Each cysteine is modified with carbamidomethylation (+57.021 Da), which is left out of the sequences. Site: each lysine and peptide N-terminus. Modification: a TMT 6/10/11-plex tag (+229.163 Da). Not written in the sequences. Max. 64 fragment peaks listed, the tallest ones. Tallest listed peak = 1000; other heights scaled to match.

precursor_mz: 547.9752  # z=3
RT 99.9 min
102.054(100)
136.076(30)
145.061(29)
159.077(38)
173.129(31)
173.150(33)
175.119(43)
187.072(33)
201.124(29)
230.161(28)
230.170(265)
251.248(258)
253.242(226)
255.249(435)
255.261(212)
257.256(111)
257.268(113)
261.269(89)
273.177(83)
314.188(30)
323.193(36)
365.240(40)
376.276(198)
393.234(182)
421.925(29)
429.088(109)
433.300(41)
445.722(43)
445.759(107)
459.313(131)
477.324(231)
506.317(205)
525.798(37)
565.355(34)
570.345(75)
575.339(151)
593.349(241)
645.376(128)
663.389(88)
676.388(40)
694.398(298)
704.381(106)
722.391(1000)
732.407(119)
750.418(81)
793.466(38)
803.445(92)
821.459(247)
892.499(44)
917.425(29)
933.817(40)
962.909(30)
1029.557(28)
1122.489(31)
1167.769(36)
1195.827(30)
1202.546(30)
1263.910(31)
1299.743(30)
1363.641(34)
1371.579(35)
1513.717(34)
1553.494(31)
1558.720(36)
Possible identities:
1. YLSEVASGETK [0.99]
Modifications: only the fixed ones
Elemental formula: C67[13C]8H122N14[15N]2O24
Monoisotopic mass: 1640.9027 Da
Precursor mass error: +0.7 ppm
Share of listed intensity explained: 62%
Bond coverage: 9 of 10
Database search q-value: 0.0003
Source protein: Tyrosine 3-monooxygenase/tryptophan 5-monooxygenase activation protein beta (A0A3Q2D2A7)
Organism: Cyprinodon variegatus
Residues the ladder does not order: G8-E9
Peaks accounted for: 102.054 E immonium, 136.076 Y immonium, 145.061 int(SG), 159.077 int(AS), 173.129 int(LS-CO), 187.072 int(GE), 201.124 int(LS), 230.161 y_2-H2O++, 230.170 intact tag, 323.193 y_4-H2O++, 365.240 a_1+, 376.276 y_1+, 393.234 b_1+, 459.313 y_2-H2O+, 477.324 y_2+, 506.317 b_2+, 565.355 a_3+, 575.339 b_3-H2O+, 593.349 b_3+, 645.376 y_4-H2O+, 663.389 y_4+, 694.398 a_4+, 704.381 b_4-H2O+, 722.391 b_4+, 732.407 y_5-H2O+, 750.418 y_5+, 793.466 a_5+, 803.445 b_5-H2O+, 821.459 b_5+, 892.499 b_6+

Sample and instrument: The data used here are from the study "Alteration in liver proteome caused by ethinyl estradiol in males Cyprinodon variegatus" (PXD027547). The material is from Cyprinodon variegatus. Conditions of this sample: run type: fraction series; material: liver; sex: male; TMT mix: 5 ethinyl estradiol 100 ng/L pools and 5 solvent control (DMSO) pools; time: 7 days exposure. The peptides come from proteins digested with trypsin. Instrument used: LTQ Orbitrap Elite.